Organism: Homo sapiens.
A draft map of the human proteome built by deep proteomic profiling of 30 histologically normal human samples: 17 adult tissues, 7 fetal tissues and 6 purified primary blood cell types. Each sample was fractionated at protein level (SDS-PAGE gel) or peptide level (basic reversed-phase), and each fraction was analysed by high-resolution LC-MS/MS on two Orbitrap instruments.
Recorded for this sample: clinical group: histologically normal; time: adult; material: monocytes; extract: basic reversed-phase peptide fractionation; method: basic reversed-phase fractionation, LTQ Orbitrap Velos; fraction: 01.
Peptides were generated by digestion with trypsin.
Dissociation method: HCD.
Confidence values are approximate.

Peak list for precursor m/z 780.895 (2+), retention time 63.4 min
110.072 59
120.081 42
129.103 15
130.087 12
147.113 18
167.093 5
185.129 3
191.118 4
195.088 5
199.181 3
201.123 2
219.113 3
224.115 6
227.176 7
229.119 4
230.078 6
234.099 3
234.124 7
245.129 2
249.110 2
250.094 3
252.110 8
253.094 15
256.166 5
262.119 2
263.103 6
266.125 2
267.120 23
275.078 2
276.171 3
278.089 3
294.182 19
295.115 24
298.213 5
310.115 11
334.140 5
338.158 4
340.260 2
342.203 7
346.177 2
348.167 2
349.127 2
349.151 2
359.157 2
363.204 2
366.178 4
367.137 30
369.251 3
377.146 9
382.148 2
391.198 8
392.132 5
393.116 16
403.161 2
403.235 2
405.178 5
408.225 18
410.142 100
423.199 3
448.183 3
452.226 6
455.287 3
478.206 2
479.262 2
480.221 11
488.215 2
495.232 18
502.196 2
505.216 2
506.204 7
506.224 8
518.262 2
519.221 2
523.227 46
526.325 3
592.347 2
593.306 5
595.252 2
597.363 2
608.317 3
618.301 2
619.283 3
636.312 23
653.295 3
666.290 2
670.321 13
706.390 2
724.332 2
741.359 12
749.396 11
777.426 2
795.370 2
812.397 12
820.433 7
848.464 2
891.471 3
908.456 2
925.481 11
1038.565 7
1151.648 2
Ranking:
#1 [Carbamyl]-GGHDIILAAFDNFK (0.99)
Chemical formula: C71H105N19O21
Backbone bonds with an ion: 10 of 13
Protein: Formin-like protein 1 (FMNL1, O95466)
Species: Homo sapiens
Residues the ladder does not order: G1-H3, F10-D11
Assignments: 147.113 y1, 294.182 y2, 408.225 y3, 670.321 y5, 741.359 y6, 812.397 y7, 925.481 y8, 1038.565 y9, 1151.648 y10, 295.115 b3, 410.142 b4, 523.227 b5, 636.312 b6, 749.396 b7, 820.433 b8, 891.471 b9, 129.103 y1-H2O, 130.087 y1-NH3, 276.171 y2-H2O, 391.198 y3-NH3, 506.224 y4-NH3, 653.295 y5-NH3, 724.332 y6-NH3, 795.370 y7-NH3, 908.456 y8-NH3, 392.132 b4-H2O, 505.216 b5-H2O, 618.301 b6-H2O, 267.120 a3, 382.148 a4, 495.232 a5, 608.317 a6, 167.093 int GH-CO, 185.129 int LA, 191.118 int AF-CO, 195.088 int GH, 199.181 int II-CO, 201.123 int DI-CO, 219.113 int AF, 227.176 int II, 229.119 int DI, 230.078 int DN, 234.124 int NF-CO, 253.094 int HD, 256.166 int LAA, 262.119 int NF, 263.103 int FD, 298.213 int ILA, 310.115 int GHD, 334.140 int AFD, 340.260 int IIL, 342.203 int DII, 366.178 int HDI, 369.251 int ILAA, 377.146 int FDN, 403.235 int LAAF, 405.178 int AAFD, 423.199 int GHDI, 448.183 int AFDN, 455.287 int DIIL, 479.262 int HDII, 110.072 imm(H), 120.081 imm(F)